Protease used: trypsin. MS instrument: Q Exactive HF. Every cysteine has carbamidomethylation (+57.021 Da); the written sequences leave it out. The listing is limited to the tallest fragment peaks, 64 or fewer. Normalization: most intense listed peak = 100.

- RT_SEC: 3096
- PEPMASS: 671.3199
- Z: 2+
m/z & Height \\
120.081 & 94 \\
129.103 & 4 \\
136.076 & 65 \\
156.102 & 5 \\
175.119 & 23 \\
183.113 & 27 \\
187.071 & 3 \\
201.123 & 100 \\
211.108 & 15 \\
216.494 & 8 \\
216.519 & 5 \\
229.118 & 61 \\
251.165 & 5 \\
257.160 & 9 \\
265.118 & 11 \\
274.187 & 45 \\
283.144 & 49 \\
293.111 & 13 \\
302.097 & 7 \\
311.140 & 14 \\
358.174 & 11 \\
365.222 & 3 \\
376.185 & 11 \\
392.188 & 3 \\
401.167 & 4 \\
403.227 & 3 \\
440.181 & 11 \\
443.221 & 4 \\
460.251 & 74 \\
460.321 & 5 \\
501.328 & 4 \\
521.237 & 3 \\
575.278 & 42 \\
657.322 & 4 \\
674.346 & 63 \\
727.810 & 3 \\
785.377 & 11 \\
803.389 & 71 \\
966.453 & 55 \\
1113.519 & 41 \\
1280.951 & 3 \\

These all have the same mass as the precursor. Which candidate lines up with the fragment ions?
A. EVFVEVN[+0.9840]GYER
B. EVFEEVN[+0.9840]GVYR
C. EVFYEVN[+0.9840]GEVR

Choice C (EVFYEVN[+0.9840]GEVR).

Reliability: very high, 99%
Matched peaks:
120.081 → imm(F)
136.076 → imm(Y)
175.119 → y1
187.071 → internal GE
201.123 → a2
211.108 → b2-18
229.118 → b2
257.160 → y2-17
265.118 → internal YE-28
274.187 → y2
283.144 → internal FY-28
293.111 → internal YE
302.097 → internal N[+0.9840]GE
311.140 → internal FY
358.174 → b3-18
376.185 → b3
401.167 → internal EVN[+0.9840]G
403.227 → y3
440.181 → internal FYE
443.221 → y4-17
460.251 → y4
521.237 → b4-18
575.278 → y5
657.322 → y6-17
674.346 → y6
785.377 → y7-18
803.389 → y7
966.453 → y8
1113.519 → y9